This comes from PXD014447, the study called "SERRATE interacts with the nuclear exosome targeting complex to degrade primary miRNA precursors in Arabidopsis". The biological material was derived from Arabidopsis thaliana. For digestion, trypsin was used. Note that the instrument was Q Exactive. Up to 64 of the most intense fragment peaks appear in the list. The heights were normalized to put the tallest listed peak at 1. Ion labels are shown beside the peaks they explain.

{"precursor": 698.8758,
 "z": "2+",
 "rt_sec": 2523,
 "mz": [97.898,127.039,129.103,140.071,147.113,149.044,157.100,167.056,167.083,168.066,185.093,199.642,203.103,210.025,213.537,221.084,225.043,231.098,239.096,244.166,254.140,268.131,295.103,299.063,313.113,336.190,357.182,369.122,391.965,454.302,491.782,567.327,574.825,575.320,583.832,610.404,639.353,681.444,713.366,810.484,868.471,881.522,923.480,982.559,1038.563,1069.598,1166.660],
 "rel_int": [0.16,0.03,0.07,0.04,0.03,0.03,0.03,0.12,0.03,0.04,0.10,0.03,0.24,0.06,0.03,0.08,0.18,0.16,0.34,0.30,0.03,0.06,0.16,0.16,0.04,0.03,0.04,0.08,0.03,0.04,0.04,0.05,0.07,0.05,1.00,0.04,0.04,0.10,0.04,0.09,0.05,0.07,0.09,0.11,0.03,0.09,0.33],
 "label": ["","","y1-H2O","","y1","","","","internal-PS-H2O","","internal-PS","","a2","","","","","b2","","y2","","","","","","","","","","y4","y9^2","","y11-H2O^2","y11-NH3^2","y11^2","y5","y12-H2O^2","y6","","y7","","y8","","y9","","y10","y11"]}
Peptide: TEPSTAEARPLPK [almost certain]
Modified residues: none; Chemical formula: C60H101N17O21; Error: +0.9 ppm; Share of listed intensity explained: 60%; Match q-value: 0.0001; Neutral mass: 1395.737 Da; Stretches of unproven order: T1-E2, P10-L11